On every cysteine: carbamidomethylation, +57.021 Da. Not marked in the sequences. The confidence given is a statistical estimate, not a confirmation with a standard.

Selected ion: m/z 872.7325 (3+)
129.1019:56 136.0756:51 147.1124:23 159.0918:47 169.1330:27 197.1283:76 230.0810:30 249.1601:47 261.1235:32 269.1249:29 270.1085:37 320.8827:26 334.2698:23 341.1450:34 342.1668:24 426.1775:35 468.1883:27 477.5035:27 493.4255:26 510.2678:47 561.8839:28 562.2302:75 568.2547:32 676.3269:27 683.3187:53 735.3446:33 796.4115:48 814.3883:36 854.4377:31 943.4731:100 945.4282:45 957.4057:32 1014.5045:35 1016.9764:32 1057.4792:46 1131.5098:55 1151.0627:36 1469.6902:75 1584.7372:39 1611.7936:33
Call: QGTAPMPYWDPLQWMIEQCHK, 90%
Chemical formula: C118H170N30O32S3
Matched intensity: 45%
Residues the ladder does not order: Q1-P7, Y8-W9, P11-Q13, I16-H20
Fragment matches:
129.1019 56 y1-H2O
136.0756 51 immonium Y
147.1124 23 y1
159.0918 47 immonium W
169.1330 27 none
197.1283 76 none
230.0810 30 none
249.1601 47 none
261.1235 32 none
269.1249 29 b3-H2O
270.1085 37 b3-NH3
320.8827 26 none
334.2698 23 none
341.1450 34 b4-NH3
342.1668 24 none
426.1775 35 none
468.1883 27 none
477.5035 27 none
493.4255 26 none
510.2678 47 none
561.8839 28 none
562.2302 75 int PYWD
568.2547 32 b6-H2O
676.3269 27 none
683.3187 53 b7
735.3446 33 y11^2
796.4115 48 none
814.3883 36 y6
854.4377 31 none
943.4731 100 none
945.4282 45 y7
957.4057 32 none
1014.5045 35 none
1016.9764 32 none
1057.4792 46 none
1131.5098 55 y8
1151.0627 36 none
1469.6902 75 y11
1584.7372 39 y12
1611.7936 33 none

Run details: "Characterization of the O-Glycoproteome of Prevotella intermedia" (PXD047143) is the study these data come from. The sample originates from Prevotella intermedia ATCC 25611 = DSM 20706. enzyme=trypsin. MS used: Orbitrap Fusion Lumos.